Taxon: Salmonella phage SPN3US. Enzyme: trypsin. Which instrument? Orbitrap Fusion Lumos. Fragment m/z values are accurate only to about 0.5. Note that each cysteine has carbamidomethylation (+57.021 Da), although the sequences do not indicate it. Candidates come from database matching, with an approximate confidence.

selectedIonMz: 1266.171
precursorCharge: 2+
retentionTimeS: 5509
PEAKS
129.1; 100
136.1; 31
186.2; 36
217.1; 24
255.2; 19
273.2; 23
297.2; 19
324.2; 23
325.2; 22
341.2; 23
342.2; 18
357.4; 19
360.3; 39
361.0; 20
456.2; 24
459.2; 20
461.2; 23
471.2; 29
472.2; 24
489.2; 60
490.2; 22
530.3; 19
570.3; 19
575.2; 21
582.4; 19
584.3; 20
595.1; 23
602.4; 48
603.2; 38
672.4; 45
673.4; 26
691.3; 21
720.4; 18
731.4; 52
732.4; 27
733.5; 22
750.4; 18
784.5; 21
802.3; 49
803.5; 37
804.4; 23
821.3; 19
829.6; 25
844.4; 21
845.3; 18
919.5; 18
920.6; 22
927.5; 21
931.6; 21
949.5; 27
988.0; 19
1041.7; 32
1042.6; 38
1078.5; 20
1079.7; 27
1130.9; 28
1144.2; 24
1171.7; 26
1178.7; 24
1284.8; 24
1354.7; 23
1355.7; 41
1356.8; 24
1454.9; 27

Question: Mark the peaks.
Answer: 129.1 is y1-H2O, 489.2 is b5, 731.4 is b7, 802.3 is b8, 602.4 is b6, 672.4 is y6, 360.3 is b4, 1041.7 is y9, 471.2 is b5-H2O, 949.5 is b9, 732.4 is b7 M+1, 673.4 is y6 M+1, 1354.7 is y12, 461.2 is a5, 273.2 is b3, 490.2 is b5 M+1, 931.6 is b9-H2O, 927.5 is y8, 784.5 is b8-H2O, 584.3 is b6-H2O, 1078.5 is b10, 255.2 is b3-H2O

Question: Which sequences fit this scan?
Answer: SGKSELEAFEVALENVRPTVEVK 99%

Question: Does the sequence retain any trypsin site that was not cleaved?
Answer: Number missed: 1, directly after K3.